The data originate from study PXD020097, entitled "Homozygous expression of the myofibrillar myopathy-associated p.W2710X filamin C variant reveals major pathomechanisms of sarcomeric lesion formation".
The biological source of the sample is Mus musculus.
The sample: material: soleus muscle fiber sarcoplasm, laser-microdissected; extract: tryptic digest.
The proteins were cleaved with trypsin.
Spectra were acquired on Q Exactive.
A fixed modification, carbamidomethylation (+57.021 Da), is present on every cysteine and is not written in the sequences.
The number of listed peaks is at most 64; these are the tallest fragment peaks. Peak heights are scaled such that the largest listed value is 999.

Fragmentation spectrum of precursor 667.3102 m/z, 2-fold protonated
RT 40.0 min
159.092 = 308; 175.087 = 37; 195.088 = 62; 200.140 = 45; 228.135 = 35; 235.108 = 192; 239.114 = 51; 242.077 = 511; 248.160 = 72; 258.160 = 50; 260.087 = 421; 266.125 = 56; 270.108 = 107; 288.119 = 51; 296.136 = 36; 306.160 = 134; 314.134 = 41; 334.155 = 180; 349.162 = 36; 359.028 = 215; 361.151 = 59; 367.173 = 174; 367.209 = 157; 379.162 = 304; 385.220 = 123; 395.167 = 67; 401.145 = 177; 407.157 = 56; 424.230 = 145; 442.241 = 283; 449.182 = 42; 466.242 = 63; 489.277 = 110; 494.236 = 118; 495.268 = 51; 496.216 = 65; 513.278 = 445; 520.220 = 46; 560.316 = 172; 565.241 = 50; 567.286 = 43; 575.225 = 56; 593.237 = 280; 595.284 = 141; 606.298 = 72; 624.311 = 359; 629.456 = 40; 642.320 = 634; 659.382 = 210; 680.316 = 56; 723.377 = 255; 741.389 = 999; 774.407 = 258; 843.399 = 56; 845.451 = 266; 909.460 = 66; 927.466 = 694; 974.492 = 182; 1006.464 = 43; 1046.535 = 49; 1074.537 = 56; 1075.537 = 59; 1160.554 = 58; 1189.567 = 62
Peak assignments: 159.092 (W immonium); 195.088 (internal-GH); 239.114 (internal-HT); 242.077 (b3-H2O+); 248.160 (y2+); 260.087 (b3+); 266.125 (internal-AGH); 296.136 (internal-GHT); 306.160 (internal-FW-CO); 334.155 (internal-FW); 367.173 (internal-AGHT); 367.209 (y3-H2O+); 379.162 (a4+); 385.220 (y3+); 395.167 (internal-EAGH); 407.157 (b4+); 424.230 (y4-H2O+); 442.241 (y4+); 449.182 (internal-DFW); 495.268 (y5-H2O+); 513.278 (y5+); 565.241 (a5+); 575.225 (b5-H2O+); 593.237 (b5+); 595.284 (y10++); 624.311 (y6-H2O+); 642.320 (y6+); 723.377 (y7-H2O+); 741.389 (y7+); 909.460 (y8-H2O+); 927.466 (y8+); 1074.537 (y9+); 1075.537 (y9+ iso1); 1189.567 (y10+)
Ranking: {"GSDFWVEAGHTK": "confident"}
Mods: none; Formula: C60H84N16O19; Mass error: -3.0 ppm; Cleavages seen: 9 of 11; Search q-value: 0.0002; Measured neutral mass: 1332.606 Da